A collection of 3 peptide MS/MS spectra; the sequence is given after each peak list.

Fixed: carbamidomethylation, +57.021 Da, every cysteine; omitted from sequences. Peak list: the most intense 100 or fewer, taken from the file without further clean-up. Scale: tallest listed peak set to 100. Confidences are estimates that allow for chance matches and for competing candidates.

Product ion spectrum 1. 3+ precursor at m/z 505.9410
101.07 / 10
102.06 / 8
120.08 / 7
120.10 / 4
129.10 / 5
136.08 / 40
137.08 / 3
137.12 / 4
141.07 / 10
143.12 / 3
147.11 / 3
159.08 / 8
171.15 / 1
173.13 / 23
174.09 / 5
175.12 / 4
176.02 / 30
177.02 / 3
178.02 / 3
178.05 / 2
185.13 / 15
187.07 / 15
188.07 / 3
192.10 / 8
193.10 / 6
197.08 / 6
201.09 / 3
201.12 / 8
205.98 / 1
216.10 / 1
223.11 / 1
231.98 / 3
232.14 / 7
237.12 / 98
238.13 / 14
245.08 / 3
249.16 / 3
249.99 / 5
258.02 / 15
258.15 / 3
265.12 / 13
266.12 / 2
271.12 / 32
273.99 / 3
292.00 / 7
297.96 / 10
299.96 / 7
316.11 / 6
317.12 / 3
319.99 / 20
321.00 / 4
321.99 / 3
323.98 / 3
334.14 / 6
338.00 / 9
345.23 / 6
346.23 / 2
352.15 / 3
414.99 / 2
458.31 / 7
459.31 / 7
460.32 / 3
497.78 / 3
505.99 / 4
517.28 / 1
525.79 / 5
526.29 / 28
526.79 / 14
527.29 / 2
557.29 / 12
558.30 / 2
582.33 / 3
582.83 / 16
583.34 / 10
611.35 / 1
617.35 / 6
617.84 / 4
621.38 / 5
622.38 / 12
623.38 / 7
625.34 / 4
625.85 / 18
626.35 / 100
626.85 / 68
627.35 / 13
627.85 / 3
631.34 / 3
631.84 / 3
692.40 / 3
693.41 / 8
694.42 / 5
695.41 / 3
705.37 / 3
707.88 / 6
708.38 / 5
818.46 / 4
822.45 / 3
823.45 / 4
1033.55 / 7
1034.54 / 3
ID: TYSLGSALR[+10.0083]PSTSR[+10.0083]
Certainty: very high
Calculated mass: 1514.7956 Da; Protein: Vimentin (VIM, P08670)
Peak assignments:
185.13	y1 +R[+10.0083]
557.29	y5
497.78	y9 2+
526.29	y10 2+ +G
582.83	y11 2+ +L
626.35	y12 2+ +S
707.88	y13 2+ +Y
265.12	b2 +TY
352.15	b3 +S
517.28	y10-H2O 2+
617.35	y12-H2O 2+
334.14	b3-H2O
237.12	a2
141.07	int(SA-H2O)
159.08	int(SA)
173.13	int(SL-CO)
201.12	int(SL)
216.10	int(GSA)
258.15	int(SLG)
136.08	imm(Y)
137.08	imm(Y) iso1
238.13	a2 iso1
266.12	b2 iso1
526.79	y10 2+ iso1
558.30	y5 iso1
583.34	y11 2+ iso1
617.84	y12-H2O 2+ iso1
626.85	y12 2+ iso1
627.35	y12 2+ iso2
627.85	y12 2+ iso3
708.38	y13 2+ iso1

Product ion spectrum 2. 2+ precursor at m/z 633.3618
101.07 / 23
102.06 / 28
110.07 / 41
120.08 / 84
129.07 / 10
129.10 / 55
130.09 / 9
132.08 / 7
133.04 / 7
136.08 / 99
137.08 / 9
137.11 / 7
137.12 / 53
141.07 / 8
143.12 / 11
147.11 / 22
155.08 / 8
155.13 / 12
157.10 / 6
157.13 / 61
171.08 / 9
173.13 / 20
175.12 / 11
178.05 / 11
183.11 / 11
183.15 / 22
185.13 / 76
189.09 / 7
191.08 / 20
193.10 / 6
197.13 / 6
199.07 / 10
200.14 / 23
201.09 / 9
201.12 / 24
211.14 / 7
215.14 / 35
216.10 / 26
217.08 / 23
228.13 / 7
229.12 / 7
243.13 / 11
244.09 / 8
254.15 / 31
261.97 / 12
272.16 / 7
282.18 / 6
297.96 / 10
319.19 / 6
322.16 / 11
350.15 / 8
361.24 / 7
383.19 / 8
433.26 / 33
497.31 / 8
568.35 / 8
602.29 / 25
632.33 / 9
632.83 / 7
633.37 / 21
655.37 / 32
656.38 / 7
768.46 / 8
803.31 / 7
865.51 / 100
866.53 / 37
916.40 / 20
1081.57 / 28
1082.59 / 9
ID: ALSEPLSAAQLR[+10.0083]
Certainty: very high
Calculated mass: 1264.7015 Da; Protein: Cholinephosphotransferase 1 (CHPT1, Q8WUD6)
Peak assignments:
497.31	y4
568.35	y5 +A
655.37	y6 +S
768.46	y7 +L
865.51	y8 +P
433.26	y8 2+
185.13	b2 +AL
272.16	b3 +S
319.19	y6-H2O 2+
254.15	b3-H2O
383.19	b4-H2O
157.13	a2
101.07	imm(Q)
102.06	imm(E)
656.38	y6 iso1

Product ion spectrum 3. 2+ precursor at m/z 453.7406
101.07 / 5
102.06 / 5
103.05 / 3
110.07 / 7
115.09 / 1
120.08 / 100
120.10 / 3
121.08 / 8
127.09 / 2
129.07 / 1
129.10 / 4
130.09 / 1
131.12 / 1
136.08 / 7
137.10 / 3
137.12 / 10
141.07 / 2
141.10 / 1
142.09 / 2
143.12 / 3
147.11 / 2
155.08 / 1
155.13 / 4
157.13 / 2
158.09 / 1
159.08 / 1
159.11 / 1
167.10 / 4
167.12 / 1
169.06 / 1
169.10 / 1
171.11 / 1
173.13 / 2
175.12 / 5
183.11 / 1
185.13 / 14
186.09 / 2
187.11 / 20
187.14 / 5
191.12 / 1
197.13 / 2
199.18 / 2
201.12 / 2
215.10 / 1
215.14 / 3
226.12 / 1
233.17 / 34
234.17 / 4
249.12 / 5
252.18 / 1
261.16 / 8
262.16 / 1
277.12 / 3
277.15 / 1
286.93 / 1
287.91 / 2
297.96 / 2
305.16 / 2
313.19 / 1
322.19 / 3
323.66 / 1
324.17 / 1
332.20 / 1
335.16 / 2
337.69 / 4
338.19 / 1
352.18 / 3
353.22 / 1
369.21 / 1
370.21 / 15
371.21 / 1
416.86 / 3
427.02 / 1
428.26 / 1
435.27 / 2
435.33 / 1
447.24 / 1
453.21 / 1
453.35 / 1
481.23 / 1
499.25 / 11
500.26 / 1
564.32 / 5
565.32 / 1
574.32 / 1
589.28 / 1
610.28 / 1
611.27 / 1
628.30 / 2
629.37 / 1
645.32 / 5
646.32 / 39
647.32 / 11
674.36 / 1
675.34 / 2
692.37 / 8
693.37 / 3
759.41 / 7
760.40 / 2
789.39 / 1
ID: FLFEGQR[+10.0083]
Certainty: high
Calculated mass: 905.4635 Da
Peak assignments:
185.13	y1 +R[+10.0083]
313.19	y2 +Q
370.21	y3 +G
499.25	y4 +E
646.32	y5 +F
323.66	y5 2+
759.41	y6 +L
261.16	b2 +FL
167.12	y1-H2O
233.17	a2
158.09	int(GQ-CO)
186.09	int(GQ)
249.12	int(FE-CO)
277.12	int(FE)
101.07	imm(Q)
102.06	imm(E)
120.08	imm(F)
121.08	imm(F) iso1
234.17	a2 iso1
262.16	b2 iso1
500.26	y4 iso1
647.32	y5 iso1
760.40	y6 iso1

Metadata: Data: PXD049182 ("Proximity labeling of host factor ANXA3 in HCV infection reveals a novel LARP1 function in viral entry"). Sample conditions: organism: Homo sapiens; hepatitis C virus; strain: Huh7.5; material: cell lysate streptavidin pull-down; extract: biotinylated proteins, streptavidin enrichment, in-gel trypsin digest. The enzyme used for digestion was trypsin. MS instrument: Q Exactive | fragmentation: HCD.